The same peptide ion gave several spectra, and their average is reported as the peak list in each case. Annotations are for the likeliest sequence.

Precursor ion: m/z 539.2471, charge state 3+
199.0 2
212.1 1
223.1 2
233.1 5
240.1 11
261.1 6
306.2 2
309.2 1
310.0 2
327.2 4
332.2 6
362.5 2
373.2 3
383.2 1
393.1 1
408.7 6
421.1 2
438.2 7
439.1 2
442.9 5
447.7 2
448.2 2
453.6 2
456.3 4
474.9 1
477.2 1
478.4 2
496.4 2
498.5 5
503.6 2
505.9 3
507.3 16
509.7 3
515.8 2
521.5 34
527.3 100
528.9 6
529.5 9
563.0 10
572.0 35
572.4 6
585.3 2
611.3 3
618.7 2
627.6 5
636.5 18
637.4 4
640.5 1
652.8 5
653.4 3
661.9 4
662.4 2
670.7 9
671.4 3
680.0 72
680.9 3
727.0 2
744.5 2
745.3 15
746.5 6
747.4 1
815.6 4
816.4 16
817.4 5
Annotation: 611.3 [y5+]; 442.9 [y7++ +C(cam)L]; 507.3 [y8++ +E]; 572.0 [y9++ +E]; 636.5 [y10++ +E]; 680.0 [y11++ +S]; 563.0 [y9-H2O++]; 670.7 [y11-H2O++]; 240.1 [b2-H2O+]; 327.2 [b3-H2O+]
Assignment: EQSEEEC(cam)LDIVHK, secure
Formula: C66H106N18O27S
Calculated mass: 1614.7196 Da
Intensity explained: 36%
Backbone bonds with an ion: 6 of 12
Protein: Probable gluconokinase (SPAC4G9.12, Q10242)
Residues: 173-185
Residues the ladder does not order: E1-Q2, C7-L8, D9-K13

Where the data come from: Sample from Schizosaccharomyces pombe. The experiment used CID for fragmentation. Low-resolution MS/MS; allow 0.5 m/z on fragment masses.